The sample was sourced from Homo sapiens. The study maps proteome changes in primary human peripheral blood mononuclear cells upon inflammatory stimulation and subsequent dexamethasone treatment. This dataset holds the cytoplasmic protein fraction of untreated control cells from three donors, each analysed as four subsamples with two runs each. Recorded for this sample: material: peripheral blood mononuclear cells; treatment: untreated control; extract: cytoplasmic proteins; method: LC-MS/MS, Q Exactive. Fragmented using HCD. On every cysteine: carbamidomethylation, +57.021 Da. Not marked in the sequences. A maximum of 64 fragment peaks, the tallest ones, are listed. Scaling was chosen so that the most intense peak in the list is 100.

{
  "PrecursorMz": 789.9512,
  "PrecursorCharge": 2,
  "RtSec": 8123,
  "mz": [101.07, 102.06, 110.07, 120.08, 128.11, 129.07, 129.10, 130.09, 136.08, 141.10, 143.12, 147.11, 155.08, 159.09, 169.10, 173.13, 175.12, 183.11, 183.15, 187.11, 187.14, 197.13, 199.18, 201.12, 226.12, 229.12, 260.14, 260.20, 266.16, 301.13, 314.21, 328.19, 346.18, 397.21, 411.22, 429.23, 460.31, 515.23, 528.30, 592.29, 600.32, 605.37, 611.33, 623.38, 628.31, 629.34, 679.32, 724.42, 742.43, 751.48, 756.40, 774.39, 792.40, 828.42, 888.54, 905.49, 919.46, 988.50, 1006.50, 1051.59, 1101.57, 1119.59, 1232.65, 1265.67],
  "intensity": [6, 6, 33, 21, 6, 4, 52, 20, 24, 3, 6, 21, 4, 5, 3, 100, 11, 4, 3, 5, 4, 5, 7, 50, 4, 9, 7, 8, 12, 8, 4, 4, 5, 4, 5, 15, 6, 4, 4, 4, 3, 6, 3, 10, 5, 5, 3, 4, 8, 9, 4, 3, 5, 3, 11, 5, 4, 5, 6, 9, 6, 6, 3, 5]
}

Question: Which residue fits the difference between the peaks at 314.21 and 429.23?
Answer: Between the peaks lies a gap of 115.02, matching aspartate (D), for which the residue mass is 115.03.

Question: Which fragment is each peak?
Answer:
147.11  y1 +K
260.20  y2 +I
460.31  y4 +SL
623.38  y5 +Y
751.48  y6 +K
888.54  y7 +H
1051.59  y8 +Y
1265.67  y10 +DV
201.12  b2 +SI
314.21  b3 +I
429.23  b4 +D
528.30  b5 +V
828.42  b7 +YH
1119.59  b9 +KY
129.10  y1-H2O
130.09  y1-NH3
605.37  y5-H2O
183.11  b2-H2O
411.22  b4-H2O
1101.57  b9-H2O
173.13  a2
229.12  int(ID)
266.16  int(HK)
301.13  int(YH)
328.19  int(IDV)
515.23  int(DVYH)
592.29  int(YHKY)
110.07  imm H
136.08  imm Y

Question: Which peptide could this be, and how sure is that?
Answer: SIIDVYHKYSLIK - 99%

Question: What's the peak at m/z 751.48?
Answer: The annotation at m/z 751.48 is y6, which stands for the last 6 residues (KYSLIK), charge 1+.